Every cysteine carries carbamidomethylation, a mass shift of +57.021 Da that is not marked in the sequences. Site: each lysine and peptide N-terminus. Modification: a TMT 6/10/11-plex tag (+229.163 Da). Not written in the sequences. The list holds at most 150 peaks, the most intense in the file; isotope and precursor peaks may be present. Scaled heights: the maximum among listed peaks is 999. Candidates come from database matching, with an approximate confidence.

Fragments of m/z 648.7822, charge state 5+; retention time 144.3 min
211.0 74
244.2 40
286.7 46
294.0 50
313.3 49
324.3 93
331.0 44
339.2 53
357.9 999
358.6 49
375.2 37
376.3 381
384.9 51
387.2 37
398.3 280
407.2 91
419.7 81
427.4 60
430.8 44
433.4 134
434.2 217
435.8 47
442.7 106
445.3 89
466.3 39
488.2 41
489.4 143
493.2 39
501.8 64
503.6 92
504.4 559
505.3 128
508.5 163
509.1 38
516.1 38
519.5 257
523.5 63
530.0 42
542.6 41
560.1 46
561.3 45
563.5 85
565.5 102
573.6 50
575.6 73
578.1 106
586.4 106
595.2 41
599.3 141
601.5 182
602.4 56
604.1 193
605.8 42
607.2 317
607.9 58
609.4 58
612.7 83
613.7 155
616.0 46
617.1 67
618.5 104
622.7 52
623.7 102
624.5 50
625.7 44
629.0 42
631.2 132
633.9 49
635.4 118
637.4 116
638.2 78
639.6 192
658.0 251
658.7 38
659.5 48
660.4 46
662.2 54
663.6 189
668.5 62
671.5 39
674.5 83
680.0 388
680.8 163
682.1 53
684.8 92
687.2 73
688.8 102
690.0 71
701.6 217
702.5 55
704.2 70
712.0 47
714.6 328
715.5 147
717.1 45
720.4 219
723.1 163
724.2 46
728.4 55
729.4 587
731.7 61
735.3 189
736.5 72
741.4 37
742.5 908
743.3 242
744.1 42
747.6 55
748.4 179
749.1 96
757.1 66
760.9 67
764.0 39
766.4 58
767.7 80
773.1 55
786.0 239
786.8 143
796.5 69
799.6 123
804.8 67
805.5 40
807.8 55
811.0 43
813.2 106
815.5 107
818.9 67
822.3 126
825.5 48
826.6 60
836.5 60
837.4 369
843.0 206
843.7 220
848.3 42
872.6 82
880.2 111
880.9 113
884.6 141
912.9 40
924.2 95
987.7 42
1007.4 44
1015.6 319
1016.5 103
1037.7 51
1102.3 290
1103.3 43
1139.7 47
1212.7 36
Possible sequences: {"LQQLTAMWLSDNQSKPLIPLQK": "secure, 99%"}
Mods: only the fixed ones; Calculated monoisotopic mass: 3238.8720 Da; Precursor error: +0.8 ppm; Share of listed intensity explained: 29%; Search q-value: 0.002; From protein: Erbin (ERBIN, Q96RT1); Position in protein: 390-411; Protein's organism: Homo sapiens
Explained peaks:
376.3: y1
504.4: y2
714.6: y4
357.9: y4++
1037.7: y7
519.5: y7++
742.5: y15+++
843.7: y18+++
884.6: b6
1015.6: b7
880.2: b13++
1102.3: b15++
599.3: b3 or y3-H2O
505.3: y2 M+1
715.5: y4 M+1
1016.5: b7 M+1

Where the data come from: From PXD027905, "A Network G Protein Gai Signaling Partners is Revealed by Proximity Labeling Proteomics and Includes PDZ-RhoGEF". The sample is from Homo sapiens. enzyme=trypsin. Data were collected with CID fragmentation on Orbitrap Fusion. Fragment tolerance: 0.5 m/z.